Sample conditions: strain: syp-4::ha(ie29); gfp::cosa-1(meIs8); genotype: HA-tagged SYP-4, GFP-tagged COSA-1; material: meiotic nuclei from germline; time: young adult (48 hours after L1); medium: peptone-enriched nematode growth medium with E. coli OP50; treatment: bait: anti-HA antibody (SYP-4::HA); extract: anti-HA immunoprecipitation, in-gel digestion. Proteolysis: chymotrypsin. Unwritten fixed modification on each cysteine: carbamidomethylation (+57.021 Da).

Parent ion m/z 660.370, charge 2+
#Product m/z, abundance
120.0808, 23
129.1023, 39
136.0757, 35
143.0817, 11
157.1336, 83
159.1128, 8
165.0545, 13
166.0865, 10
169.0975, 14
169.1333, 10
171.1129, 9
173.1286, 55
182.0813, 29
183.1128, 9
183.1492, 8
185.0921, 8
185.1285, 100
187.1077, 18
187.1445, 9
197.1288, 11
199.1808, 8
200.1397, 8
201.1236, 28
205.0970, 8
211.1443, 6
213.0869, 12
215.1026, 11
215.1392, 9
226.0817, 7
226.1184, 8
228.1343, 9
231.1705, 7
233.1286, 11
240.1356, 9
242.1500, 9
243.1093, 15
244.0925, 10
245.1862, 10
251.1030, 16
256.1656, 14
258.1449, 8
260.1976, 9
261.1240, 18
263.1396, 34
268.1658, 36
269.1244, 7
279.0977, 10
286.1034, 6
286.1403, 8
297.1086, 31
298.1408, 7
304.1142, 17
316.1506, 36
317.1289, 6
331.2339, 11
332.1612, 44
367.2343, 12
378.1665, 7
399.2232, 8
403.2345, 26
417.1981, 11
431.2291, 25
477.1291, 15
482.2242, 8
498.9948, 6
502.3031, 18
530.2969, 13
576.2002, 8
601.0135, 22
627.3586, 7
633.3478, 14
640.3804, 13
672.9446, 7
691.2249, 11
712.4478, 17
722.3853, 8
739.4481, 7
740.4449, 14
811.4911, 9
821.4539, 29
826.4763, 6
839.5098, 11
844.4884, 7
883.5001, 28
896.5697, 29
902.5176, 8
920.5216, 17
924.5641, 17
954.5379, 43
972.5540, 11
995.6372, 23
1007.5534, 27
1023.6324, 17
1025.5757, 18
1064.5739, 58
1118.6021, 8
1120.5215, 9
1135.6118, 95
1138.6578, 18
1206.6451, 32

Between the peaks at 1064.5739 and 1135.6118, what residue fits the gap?
The distance between the peaks is 71.0379, which fits the residue mass of alanine (A), 71.0371.

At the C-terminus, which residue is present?
Tyrosine (Y).

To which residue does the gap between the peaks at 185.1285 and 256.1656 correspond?
The residue mass of alanine (A) is 71.0371, which matches the gap of 71.0371.

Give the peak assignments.
* 136.0757 = Imm-Y
* 157.1336 = a2
* 182.0813 = y1
* 185.1285 = b2
* 256.1656 = b3
* 279.0977 = y2-H2O
* 297.1086 = y2
* 378.1665 = y3-H2O
* 722.3853 = y6
* 821.4539 = y7
* 896.5697 = a10
* 902.5176 = y8-H2O
* 920.5216 = y8
* 924.5641 = b10
* 995.6372 = a11
* 1007.5534 = y9
* 1023.6324 = b11
* 1064.5739 = y10
* 1135.6118 = y11
* 1138.6578 = b12
* 1206.6451 = y12

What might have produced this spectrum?
LAAGSVVRGIVDY
ID confidence: firm
Not ruled out: none

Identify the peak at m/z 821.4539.
For m/z 821.4539, the assignment is y7: the last 7 residues (VRGIVDY), charge 1+.

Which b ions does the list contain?
b2, b3, b10, b11 and b12.